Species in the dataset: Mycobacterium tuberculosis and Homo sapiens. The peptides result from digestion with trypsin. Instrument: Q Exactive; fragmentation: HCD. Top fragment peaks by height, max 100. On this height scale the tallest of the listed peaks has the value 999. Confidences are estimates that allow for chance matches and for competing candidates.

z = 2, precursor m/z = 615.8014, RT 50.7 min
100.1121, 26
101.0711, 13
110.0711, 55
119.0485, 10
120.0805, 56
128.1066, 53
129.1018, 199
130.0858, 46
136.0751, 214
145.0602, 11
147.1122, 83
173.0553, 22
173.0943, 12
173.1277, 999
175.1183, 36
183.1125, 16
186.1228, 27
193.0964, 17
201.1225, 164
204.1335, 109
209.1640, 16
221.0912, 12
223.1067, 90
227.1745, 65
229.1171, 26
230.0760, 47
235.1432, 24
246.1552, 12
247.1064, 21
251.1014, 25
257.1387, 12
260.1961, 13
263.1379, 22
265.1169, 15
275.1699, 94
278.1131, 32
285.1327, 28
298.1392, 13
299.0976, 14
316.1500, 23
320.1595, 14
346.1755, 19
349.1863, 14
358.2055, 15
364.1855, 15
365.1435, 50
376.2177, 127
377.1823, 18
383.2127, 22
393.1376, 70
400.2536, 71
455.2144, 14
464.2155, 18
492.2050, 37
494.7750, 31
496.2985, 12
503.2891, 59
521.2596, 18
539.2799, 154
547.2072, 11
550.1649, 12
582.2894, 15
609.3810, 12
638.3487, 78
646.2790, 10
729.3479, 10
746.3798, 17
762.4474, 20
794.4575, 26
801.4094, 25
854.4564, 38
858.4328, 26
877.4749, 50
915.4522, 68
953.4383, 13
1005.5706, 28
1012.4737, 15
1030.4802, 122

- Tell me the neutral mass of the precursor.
  Evaluating 2 × (m/z − 1.00728) gives 1229.588 Da.

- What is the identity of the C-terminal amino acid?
  Lysine [K].

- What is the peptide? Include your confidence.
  {"SLDGGYVYTAGK": 0.99}

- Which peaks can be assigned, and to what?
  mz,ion
129.10,y_1-H2O
130.09,y_1-NH3
136.08,Y immonium
145.06,int(DG-CO)
147.11,y_1
173.06,int(DG)
173.13,a_2
183.11,b_2-H2O
186.12,y_2-H2O
193.10,int(GY-CO)
201.12,b_2
204.13,y_2
221.09,int(GY)
229.12,int(LD)
230.08,int(DGG)
235.14,int(YV-CO)
247.11,int(YT-H2O)
263.14,int(YV)
265.12,int(YT)
275.17,y_3
278.11,int(GGY)
298.14,b_3-H2O
316.15,b_3
320.16,int(GYV)
346.18,int(VYT-H2O)
358.21,y_4-H2O
364.19,int(VYT)
376.22,y_4
377.18,int(GGYV)
393.14,int(DGGY)
539.28,y_5
638.35,y_6
801.41,y_7
858.43,y_8
915.45,y_9
1012.47,y_10-H2O
1030.48,y_10

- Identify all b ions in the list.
  b2 and b3.

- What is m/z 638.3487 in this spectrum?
  The m/z 638.3487 peak is y_6, meaning the last 6 residues (VYTAGK), charge 1+.